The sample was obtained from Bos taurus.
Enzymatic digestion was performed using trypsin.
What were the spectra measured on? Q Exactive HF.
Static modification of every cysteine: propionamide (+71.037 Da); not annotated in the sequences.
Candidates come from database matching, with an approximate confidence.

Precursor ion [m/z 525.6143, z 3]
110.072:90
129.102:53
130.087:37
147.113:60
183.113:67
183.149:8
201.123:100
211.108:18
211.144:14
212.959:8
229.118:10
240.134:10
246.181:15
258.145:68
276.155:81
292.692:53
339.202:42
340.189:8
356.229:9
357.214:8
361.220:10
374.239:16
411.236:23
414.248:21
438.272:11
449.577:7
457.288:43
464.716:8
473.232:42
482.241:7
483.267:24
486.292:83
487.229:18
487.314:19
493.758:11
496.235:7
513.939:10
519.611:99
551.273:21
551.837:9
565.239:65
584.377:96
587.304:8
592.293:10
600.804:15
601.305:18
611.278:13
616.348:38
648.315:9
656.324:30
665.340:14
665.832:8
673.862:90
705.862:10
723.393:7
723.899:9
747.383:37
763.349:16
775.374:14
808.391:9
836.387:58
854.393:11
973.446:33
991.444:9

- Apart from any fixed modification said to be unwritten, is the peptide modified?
  No, none.

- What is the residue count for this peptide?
  13 residues.

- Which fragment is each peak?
  147.113 [y_1+ +K]; 246.181 [y_2+ +V]; 374.239 [y_3+ +Q]; 584.377 [y_5+ +PL]; 292.692 [y_5++]; 361.220 [y_6++ +H]; 551.837 [y_9++ +RPQ]; 616.348 [y_10++ +E]; 411.236 [y_10+++]; 673.862 [y_11++ +D]; 449.577 [y_11+++]; 723.393 [y_12++ +V]; 229.118 [b_2+ +EV]; 854.393 [b_7+]; 991.444 [b_8+ +H]; 496.235 [b_8++]; 601.305 [b_10++ +PL]; 665.340 [b_11++ +Q]; 129.102 [y_1-H2O+]; 130.087 [y_1-NH3+]; 356.229 [y_3-H2O+]; 357.214 [y_3-NH3+]; 211.108 [b_2-H2O+]; 611.278 [b_5-H2O+]; 836.387 [b_7-H2O+]; 973.446 [b_8-H2O+]; 487.229 [b_8-H2O++]; 592.293 [b_10-H2O++]; 656.324 [b_11-H2O++]; 705.862 [b_12-H2O++]; 201.123 [a_2+]; 519.611 [prec-H2O+++]; 183.149 [int PL-CO]; 211.144 [int PL]; 339.202 [int PLQ]; 438.272 [int PLQV]; 110.072 [H immonium]; 723.899 [y_12++ iso1]

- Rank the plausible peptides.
  EVDERPQHPLQVK, 99%